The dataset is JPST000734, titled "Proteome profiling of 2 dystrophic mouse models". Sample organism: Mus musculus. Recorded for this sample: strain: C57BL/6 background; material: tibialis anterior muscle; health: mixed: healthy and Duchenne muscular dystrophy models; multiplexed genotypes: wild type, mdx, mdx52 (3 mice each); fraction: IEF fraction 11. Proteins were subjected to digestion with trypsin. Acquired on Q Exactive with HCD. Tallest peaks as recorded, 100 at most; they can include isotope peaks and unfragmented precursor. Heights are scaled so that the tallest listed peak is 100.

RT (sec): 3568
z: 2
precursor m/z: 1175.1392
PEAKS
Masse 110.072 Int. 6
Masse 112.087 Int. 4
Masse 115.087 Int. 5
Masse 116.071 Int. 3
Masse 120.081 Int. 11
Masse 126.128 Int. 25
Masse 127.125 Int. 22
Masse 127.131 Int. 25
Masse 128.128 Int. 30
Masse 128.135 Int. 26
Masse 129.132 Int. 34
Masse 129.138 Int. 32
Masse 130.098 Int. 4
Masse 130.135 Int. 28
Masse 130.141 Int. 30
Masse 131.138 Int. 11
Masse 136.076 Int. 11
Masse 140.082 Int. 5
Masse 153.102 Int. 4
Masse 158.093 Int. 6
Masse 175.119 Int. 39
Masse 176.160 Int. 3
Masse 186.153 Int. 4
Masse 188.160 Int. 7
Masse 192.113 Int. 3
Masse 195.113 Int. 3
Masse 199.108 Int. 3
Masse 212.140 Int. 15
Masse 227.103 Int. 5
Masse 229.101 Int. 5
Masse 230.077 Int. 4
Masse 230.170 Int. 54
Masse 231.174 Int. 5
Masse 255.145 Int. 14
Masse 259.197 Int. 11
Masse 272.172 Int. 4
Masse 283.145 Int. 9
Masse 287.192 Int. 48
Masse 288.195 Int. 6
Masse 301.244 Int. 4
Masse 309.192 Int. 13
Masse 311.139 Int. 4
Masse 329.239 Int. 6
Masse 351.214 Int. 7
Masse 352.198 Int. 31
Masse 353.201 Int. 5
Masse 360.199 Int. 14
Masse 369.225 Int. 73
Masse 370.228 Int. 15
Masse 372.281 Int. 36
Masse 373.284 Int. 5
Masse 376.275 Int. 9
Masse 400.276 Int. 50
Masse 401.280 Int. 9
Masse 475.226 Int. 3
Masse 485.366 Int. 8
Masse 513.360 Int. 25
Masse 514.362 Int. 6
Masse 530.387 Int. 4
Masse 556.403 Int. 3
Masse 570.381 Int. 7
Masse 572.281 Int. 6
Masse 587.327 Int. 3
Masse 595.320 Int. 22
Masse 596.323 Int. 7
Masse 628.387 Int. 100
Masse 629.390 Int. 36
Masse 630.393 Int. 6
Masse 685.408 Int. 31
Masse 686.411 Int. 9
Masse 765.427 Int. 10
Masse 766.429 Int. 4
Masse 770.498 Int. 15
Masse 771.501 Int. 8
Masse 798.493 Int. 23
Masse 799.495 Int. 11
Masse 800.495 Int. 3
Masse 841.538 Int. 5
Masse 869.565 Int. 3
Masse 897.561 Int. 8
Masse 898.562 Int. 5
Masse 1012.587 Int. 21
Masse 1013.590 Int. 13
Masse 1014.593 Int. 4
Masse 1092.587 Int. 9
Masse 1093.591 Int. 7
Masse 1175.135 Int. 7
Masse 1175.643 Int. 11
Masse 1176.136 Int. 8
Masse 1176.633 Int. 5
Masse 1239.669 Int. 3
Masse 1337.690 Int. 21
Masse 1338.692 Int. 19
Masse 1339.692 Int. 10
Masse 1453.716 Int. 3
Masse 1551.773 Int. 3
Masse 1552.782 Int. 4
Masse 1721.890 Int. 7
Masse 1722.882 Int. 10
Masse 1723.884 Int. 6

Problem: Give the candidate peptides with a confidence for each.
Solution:
1. (tmt)-GLLDGLVN(deam)GSTPMVGIPEPPR, probability 99%

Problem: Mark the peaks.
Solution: [(112.087, "imm. R-NH3"), (126.128, "tag reporter"), (127.125, "tag reporter"), (127.131, "tag reporter"), (128.128, "tag reporter"), (128.135, "tag reporter"), (129.132, "tag reporter"), (129.138, "tag reporter"), (130.135, "tag reporter"), (130.141, "tag reporter"), (131.138, "tag reporter"), (158.093, "y1-NH3+"), (175.119, "y1+"), (195.113, "int. PP"), (199.108, "int. TP"), (227.103, "int. PE"), (229.101, "int. PM"), (230.170, "tag ion"), (231.174, "tag ion 13C"), (255.145, "y2-NH3+"), (259.197, "a1+"), (272.172, "y2+"), (287.192, "b1+"), (288.195, "b1+ 13C"), (351.214, "y3-H2O+"), (352.198, "y3-NH3+"), (353.201, "y3-NH3+ 13C"), (369.225, "y3+"), (370.228, "y3+ 13C"), (372.281, "a2+"), (373.284, "a2+ 13C"), (400.276, "b2+"), (401.280, "b2+ 13C"), (485.366, "a3+"), (513.360, "b3+"), (514.362, "b3+ 13C"), (595.320, "y5+"), (596.323, "y5+ 13C"), (628.387, "b4+"), (629.390, "b4+ 13C"), (630.393, "b4+ 13C2"), (685.408, "b5+"), (686.411, "b5+ 13C"), (765.427, "y7+"), (766.429, "y7+ 13C"), (770.498, "a6+"), (771.501, "a6+ 13C"), (798.493, "b6+"), (799.495, "b6+ 13C"), (800.495, "b6+ 13C2"), (869.565, "a7+"), (897.561, "b7+"), (898.562, "b7+ 13C"), (1012.587, "b8+"), (1013.590, "b8+ 13C"), (1014.593, "b8+ 13C2"), (1092.587, "y10+"), (1093.591, "y10+ 13C"), (1175.135, "parent++"), (1175.643, "parent++ 13C"), (1176.136, "parent++ 13C2"), (1176.633, "parent++ 13C3"), (1239.669, "b11-H2O+"), (1337.690, "y13+"), (1338.692, "y13+ 13C"), (1339.692, "y13+ 13C2"), (1551.773, "y15+"), (1552.782, "y15+ 13C"), (1721.890, "y17+"), (1722.882, "y17+ 13C"), (1723.884, "y17+ 13C2")]

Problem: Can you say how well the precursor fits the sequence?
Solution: Calculation gives m/z 1175.1379, hence an error of +1.1 ppm.

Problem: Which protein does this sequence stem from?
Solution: Synaptopodin 2-like protein (Synpo2l, Q8BWB1), residues 730 to 750.